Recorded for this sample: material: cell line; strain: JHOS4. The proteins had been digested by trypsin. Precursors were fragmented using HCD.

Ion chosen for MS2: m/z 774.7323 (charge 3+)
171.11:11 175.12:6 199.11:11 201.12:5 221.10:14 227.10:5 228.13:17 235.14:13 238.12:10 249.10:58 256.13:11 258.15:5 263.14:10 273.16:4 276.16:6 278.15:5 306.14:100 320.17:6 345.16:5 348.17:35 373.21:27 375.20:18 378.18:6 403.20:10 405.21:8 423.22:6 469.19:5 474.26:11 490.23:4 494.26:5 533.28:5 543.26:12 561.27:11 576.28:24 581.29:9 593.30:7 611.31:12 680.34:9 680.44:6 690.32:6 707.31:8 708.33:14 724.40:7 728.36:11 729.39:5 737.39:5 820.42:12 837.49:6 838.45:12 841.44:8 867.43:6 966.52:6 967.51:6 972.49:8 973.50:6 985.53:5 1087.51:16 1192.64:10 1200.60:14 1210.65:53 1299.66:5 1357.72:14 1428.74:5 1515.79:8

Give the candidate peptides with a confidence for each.
(carb)-VYVPTGFSAFPFELLHTPEK (99%)

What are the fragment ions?
276.16 → y2
373.21 → y3
474.26 → y4
611.31 → y5
724.40 → y6
837.49 → y7
966.52 → y8
1210.65 → y10
1357.72 → y11
1428.74 → y12
1515.79 → y13
306.14 → b2
405.21 → b3
258.15 → y2-18
593.30 → y5-18
1192.64 → y10-18
278.15 → a2
238.12 → int(PTG-18)
256.13 → int(PTG)
403.20 → int(PTGF)
490.23 → int(PTGFS)
561.27 → int(PTGFSA)

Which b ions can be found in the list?
b2 and b3.